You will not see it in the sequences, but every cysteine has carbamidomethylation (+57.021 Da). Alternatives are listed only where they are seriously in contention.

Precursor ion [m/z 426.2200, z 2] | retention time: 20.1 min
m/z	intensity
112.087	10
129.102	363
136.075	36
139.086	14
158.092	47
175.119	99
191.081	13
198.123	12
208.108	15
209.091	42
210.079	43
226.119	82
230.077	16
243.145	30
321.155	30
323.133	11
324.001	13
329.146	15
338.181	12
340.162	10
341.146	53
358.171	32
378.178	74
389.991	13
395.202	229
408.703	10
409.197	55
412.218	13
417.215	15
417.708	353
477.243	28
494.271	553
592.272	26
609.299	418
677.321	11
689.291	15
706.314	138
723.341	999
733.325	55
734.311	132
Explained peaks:
mz,ion
112.087,imm R-NH3
136.075,imm Y
158.092,y1-NH3+
175.119,y1+
226.119,b2-NH3+
230.077,int(ND)
243.145,b2+
321.155,y2-NH3+
329.146,int(NDV)
338.181,y2+
340.162,b3-H2O+
341.146,b3-NH3+
358.171,b3+
378.178,y3-NH3+
395.202,y3+
417.215,parent-H2O++
417.708,parent-NH3++
477.243,y4-NH3+
494.271,y4+
592.272,y5-NH3+
609.299,y5+
677.321,b6+
706.314,y6-NH3+
723.341,y6+
Best match: KNDVGYR
P(correct): 99%
Could also be: none
Modifications: none | Error: -5.0 ppm | Matched intensity: 80% | Cleavages seen: 6 of 6 | Source protein: Histone PARylation factor 1 (HPF1, Q9NWY4) | Position in protein: 233-239 | Taxon: Homo sapiens | Order taken from the database: none

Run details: The sample analysed here came from Homo sapiens. Ion dissociation was performed by HCD.